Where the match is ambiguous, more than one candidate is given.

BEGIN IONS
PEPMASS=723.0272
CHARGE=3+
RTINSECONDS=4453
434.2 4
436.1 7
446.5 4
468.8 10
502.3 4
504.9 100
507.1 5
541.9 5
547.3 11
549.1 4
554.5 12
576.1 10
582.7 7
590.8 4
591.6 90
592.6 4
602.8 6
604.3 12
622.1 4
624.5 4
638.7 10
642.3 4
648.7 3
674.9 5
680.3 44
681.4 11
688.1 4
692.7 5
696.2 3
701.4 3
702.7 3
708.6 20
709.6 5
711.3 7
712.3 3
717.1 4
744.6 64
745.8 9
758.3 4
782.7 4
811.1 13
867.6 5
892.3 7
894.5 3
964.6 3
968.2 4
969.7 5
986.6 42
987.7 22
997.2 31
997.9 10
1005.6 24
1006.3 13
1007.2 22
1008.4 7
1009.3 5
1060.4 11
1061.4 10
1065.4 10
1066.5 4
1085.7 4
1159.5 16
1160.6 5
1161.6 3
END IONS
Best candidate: [TMT6plex]-GFIGPGIDVPAPDMSTGER, carrying a sodium ion in place of a proton (+21.982 Da) at an undetermined site (weak)
Measured neutral mass: 2166.060 Da
Annotation:
- b8²⁺, 504.9
- b13²⁺, 744.6
- y6, 680.3
- b18²⁺, 997.2
- y11, 1159.5
- y16²⁺, 811.1
- b9²⁺, 554.5
- b4, 604.3
- b3, 547.3
- y10, 1060.4
- y6 isotope, 681.4
- b11²⁺, 638.7
- y8, 892.3
- y11 isotope, 1160.6
- y17²⁺, 867.6
- b2, 434.2
- b5, 701.4

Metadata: Species in the dataset: Homo sapiens and Mus musculus. Experimental condition: material: sorted blood reticulocytes; method: TMT multiplexed, SPS-MS3 with FAIMS; fraction: BPRP fraction 06. The digest was prepared with trypsin. Dissociation method: CID. Fragment m/z values are accurate only to about 0.5.